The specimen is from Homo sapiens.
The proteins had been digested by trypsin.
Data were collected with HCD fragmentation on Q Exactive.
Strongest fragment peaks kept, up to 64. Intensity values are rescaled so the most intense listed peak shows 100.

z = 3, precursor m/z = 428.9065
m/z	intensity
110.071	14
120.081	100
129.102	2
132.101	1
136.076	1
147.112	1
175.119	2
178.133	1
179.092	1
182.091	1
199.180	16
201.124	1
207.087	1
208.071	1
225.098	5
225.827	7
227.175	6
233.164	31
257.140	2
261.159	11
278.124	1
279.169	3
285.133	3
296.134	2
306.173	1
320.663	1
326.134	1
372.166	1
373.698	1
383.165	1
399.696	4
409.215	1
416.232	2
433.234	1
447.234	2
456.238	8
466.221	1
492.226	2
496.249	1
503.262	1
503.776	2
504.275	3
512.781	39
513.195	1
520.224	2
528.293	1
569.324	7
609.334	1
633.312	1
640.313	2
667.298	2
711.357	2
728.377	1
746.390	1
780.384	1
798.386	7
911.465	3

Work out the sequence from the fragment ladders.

The precursor's neutral mass is 1283.698 Da, given m/z 428.9065 and charge 3+.

Stepping through the y ions from the C-terminus, beginning from water plus a proton (19.018):
y1 132.101: +113.083 = L/I
y2 279.169: +147.068 = F
y3 416.232: +137.063 = H
y4 503.262: +87.030 = S
y5 640.313: +137.051 = H
y6 711.357: +71.044 = A
y7 798.386: +87.029 = S
y8 911.465: +113.079 = L/I
Last y ion to MH+: 373.24 = residues left unassigned

So far the sequence reads [373.24 Da]LSAHSHFL, with masses in place of the unread parts. L is written for L/I.

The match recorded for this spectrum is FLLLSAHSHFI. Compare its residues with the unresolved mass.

FLL accounts for the 373.24 gap (calc. 373.237).
Calculated mass 1283.703 Da; observed 1283.698 Da.

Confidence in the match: 0.99
Annotation: 132.101 y1, 279.169 y2, 416.232 y3, 503.262 y4, 640.313 y5, 320.663 y5^2, 711.357 y6, 798.386 y7, 399.696 y7^2, 911.465 y8, 456.238 y8^2, 512.781 y9^2, 569.324 y10^2, 261.159 b2, 503.776 b9^2, 780.384 y7-H2O, 447.234 y8-H2O^2, 233.164 a2, 199.180 LL-CO internal, 201.124 LS internal, 207.087 HS-H2O internal, 225.098 HS internal, 227.175 LL internal, 257.140 HF-CO internal, 278.124 SAH-H2O internal, 285.133 HF internal, 296.134 SAH internal, 372.166 SHF internal, 383.165 SAHS internal, 409.215 LSAH internal, 110.071 imm(H), 120.081 imm(F), 504.275 b9^2+i